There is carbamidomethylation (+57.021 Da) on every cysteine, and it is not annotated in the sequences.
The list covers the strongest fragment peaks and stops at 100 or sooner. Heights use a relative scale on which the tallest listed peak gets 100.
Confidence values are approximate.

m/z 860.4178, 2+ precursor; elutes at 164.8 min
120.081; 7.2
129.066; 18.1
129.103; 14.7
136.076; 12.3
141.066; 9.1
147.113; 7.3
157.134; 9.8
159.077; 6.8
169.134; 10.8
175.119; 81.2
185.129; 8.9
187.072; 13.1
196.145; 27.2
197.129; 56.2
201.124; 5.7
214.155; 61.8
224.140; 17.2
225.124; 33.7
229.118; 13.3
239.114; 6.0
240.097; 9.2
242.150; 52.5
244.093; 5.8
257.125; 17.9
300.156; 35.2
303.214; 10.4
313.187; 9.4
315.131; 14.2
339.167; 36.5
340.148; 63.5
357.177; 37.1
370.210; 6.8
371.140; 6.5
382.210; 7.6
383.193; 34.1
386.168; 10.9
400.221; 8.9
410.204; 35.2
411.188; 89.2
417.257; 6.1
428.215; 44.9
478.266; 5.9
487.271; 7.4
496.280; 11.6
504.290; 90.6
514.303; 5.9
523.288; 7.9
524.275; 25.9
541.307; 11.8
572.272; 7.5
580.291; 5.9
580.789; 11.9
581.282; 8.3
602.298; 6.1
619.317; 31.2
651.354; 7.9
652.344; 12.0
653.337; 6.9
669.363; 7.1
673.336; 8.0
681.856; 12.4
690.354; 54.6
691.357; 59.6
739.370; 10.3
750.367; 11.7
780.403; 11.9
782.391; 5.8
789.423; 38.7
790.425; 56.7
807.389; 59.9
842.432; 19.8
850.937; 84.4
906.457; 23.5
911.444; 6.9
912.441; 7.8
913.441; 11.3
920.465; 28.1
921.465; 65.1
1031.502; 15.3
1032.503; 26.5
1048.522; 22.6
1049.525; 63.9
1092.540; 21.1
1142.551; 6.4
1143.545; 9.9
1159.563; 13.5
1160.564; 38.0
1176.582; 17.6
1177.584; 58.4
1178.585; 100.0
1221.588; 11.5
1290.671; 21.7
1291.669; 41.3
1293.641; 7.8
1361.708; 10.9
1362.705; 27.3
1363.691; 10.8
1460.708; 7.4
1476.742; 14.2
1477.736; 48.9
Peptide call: GAIDAAEWVGPYDDLK (prob. 99%)
Mods: none; Elemental formula: C78H114N18O26; Precursor error: +3.4 ppm; Backbone bonds with an ion: 10 of 15; Observed mass: 1718.821 Da; Residues whose order the peaks leave open: G1-A2, P11-L15
Peak annotations: y1 at 147.11 | y6 at 750.37 | y7 at 807.39 | y8 at 906.46 | y9 at 1092.54 | y10 at 1221.59 | b2 at 129.07 | b3 at 242.15 | b4 at 357.18 | b5 at 428.22 | b9 at 913.44 | y1-H2O at 129.10 | b3-H2O at 224.14 | b4-H2O at 339.17 | b5-H2O at 410.20 | a3 at 214.16 | a5 at 400.22 | internal AID at 300.16 | immonium Y at 136.08

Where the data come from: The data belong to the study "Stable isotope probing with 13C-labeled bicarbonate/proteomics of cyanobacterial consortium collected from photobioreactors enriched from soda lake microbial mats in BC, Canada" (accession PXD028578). Experimental condition: organism: cyanobacterial consortium (Candidatus Phormidium alkaliphilum with heterotrophic bacteria); material: cell pellet; treatment: 13C-bicarbonate (2% 13C); setting: stirred photobioreactor, 16:8 h light:dark. Proteins were proteolysed with trypsin. How were the spectra acquired? On Q Exactive, using HCD.